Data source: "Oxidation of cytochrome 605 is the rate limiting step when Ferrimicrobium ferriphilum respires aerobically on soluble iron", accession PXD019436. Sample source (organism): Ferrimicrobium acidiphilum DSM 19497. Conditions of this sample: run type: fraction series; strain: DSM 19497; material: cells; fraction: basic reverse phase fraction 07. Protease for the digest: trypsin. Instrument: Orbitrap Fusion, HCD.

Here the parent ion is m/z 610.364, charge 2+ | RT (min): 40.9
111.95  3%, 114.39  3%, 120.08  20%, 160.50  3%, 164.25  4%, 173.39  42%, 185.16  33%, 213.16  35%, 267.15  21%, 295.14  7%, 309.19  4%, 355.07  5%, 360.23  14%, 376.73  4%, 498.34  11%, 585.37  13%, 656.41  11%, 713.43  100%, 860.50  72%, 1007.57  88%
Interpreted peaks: 120.08 is immonium F | 185.16 is a2 | 213.16 is b2 | 267.15 is FF-CO internal | 295.14 is FF internal | 360.23 is b3 | 498.34 is y4 | 585.37 is y5 | 656.41 is y6 | 713.43 is y7 | 860.50 is y8 | 1007.57 is y9
Candidate peptides:
* LVFFGASPILR (0.99)
Modified residues: none
Share of listed intensity explained: 86%
Cleavages seen: 6 of 10
Protein match: N,N-dimethylformamidase beta subunit-like C-terminal domain-containing protein (FEAC_25180, A0A0D8FRJ6)
Protein positions: 332-342
Precursor neutral mass: 1218.713 Da
Specificity: one end was not made by the enzyme
Stretches of unproven order: L1-V2, P8-R11